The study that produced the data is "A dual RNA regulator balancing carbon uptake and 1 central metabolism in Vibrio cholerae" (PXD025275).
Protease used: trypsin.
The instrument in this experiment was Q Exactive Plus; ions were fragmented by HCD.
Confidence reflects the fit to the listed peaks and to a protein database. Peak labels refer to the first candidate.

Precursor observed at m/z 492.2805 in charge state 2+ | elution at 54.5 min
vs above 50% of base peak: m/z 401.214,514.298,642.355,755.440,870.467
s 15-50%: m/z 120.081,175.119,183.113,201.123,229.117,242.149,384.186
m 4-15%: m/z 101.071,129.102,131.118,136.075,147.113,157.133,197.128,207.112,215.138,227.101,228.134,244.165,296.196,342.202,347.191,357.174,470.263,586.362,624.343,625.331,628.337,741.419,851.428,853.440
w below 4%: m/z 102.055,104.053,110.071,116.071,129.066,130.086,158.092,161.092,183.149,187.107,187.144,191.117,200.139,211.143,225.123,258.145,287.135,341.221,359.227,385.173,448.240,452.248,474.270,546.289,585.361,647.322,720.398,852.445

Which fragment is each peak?
101.071 [imm(Q)], 102.055 [imm(E)], 158.092 [y1-NH3], 175.119 [y1], 183.149 [int IP-CO], 201.123 [a2], 211.143 [int IP], 227.101 [int PE], 229.117 [b2], 242.149 [int LQ], 287.135 [y2-NH3], 342.202 [b3], 357.174 [int DLQ], 384.186 [y3-NH3], 401.214 [y3], 452.248 [b4-H2O], 470.263 [b4], 514.298 [y4], 624.343 [y5-H2O], 625.331 [y5-NH3], 642.355 [y5], 755.440 [y6], 853.440 [y7-NH3], 870.467 [y7]

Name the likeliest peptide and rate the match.
LDLQIPER
Probability correct: 0.99
Not ruled out: nothing close

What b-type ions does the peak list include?
b2, b3 and b4.

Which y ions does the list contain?
y1, y3, y4, y5, y6 and y7.